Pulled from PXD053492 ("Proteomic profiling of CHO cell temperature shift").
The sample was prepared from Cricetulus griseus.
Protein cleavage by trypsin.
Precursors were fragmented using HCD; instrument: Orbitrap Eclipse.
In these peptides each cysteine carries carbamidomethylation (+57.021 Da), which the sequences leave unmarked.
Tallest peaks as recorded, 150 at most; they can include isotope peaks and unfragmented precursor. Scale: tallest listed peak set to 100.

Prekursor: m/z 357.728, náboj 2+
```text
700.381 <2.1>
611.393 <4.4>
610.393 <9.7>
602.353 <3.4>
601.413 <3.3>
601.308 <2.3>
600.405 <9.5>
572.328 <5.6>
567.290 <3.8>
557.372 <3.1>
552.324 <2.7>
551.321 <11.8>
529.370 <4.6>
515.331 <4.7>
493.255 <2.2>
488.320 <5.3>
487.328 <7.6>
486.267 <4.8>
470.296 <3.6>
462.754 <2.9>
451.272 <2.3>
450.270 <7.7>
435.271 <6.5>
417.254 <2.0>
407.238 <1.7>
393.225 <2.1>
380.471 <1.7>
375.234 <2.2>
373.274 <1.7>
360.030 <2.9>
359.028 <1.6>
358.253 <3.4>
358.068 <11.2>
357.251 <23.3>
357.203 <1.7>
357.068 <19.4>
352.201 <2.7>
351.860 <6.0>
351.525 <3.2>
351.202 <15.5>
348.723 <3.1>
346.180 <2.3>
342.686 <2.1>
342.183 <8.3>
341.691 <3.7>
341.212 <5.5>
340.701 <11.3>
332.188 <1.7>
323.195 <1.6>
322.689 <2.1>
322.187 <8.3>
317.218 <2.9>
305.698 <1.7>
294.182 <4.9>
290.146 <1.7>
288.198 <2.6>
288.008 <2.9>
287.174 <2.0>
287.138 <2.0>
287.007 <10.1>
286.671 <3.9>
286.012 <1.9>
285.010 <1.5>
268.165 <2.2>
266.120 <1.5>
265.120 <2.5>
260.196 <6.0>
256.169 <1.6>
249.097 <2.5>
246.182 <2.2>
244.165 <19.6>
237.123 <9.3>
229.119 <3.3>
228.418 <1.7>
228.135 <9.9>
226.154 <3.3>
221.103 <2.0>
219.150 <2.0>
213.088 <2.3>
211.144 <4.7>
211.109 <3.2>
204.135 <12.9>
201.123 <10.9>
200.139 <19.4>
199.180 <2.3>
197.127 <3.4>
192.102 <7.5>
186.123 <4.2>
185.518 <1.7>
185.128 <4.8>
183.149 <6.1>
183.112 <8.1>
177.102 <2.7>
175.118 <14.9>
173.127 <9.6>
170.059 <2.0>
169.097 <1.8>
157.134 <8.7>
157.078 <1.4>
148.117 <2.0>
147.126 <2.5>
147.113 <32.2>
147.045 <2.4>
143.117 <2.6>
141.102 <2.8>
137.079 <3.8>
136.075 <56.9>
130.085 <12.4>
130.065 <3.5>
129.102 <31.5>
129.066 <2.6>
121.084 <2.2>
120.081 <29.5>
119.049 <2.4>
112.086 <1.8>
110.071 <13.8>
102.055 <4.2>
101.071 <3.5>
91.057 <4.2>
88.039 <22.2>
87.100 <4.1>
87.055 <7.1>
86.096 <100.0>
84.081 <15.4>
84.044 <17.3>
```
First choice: NLLGIGK
Assignment confidence: 0.95
Monoisotopic mass: 713.4436 Da
Matched intensity: 36%
Bonds covered: 6 of 6
Taxon: Cricetulus griseus
Residues whose order the peaks leave open: none
Fragment matches:
imm. L/I: 86.10
y_1: 147.11
y_1-18: 129.10
y_5^2: 244.17
a_2: 200.14
imm. K-17: 84.08
y_2: 204.14
y_1-17: 130.09
b_6-17: 551.32
b_2: 228.14
y_6: 600.41
y_5: 487.33
a_1: 87.06
b_3: 341.21
y_2-18: 186.12
imm. L/I isotope: 87.10
y_5-17: 470.30
y_6 isotope: 601.41
b_2-17: 211.11
parent-18^2: 348.72
y_3: 317.22
b_6-17 isotope: 552.32
y_1 isotope: 148.12